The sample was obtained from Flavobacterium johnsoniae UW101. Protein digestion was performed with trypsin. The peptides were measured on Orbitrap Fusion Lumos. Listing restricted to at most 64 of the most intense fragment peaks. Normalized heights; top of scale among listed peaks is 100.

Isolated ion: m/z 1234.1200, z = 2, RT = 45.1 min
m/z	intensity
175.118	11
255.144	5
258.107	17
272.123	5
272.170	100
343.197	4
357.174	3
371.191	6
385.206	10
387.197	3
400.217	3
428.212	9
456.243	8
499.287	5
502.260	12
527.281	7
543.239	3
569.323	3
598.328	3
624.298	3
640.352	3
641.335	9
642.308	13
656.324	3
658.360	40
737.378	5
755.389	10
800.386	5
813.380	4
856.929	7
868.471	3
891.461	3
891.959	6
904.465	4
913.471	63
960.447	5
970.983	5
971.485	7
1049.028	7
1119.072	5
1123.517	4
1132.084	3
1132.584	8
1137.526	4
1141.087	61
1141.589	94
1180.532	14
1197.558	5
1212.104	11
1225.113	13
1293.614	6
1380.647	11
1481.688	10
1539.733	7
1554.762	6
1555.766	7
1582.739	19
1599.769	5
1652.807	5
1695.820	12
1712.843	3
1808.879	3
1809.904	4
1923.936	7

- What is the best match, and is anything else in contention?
  ADALGVDIITTSLGYFGDRTEPR 99%

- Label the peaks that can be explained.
  y1 at 175.118, y2-NH3 at 255.144, b3 at 258.107, GVD internal at 272.123, y2 at 272.170, a4 at 343.197, DALG internal at 357.174, b4 at 371.191, LGVD internal at 385.206, RTE internal at 387.197, a5 at 400.217, b5 at 428.212, a6 at 499.287, y4 at 502.260, b6 at 527.281, b7-H2O at 624.298, y5-H2O at 640.352, y5-NH3 at 641.335, b7 at 642.308, y5 at 658.360, b8-H2O at 737.378, b8 at 755.389, y14^2+ at 800.386, y7-NH3 at 813.380, y15^2+ at 856.929, b9 at 868.471, y16-H2O^2+ at 904.465, y16^2+ at 913.471, y8-NH3 at 960.447, y17^2+ at 970.983, y17^2+ isotope at 971.485, y19^2+ at 1049.028, y9-NH3 at 1123.517, y21-H2O^2+ at 1132.084, y21-NH3^2+ at 1132.584, y21^2+ at 1141.087, y21^2+ isotope at 1141.589, y10-NH3 at 1180.532, y10 at 1197.558, precursor-H2O^2+ at 1225.113, y11-NH3 at 1293.614, y12-NH3 at 1380.647, y13-NH3 at 1481.688, y14-NH3 at 1582.739, y14 at 1599.769, y15-NH3 at 1695.820, y15 at 1712.843, y17-NH3 at 1923.936

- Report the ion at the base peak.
  The ion y2 accounts for m/z 272.170: the last 2 residues (PR), charge 1+.

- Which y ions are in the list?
  y1, y2, y4, y5, y10, y14, y15, y16, y17, y19 and y21.

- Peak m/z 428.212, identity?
  The identity of the m/z 428.212 peak is b5: the first 5 residues (ADALG), charge 1+.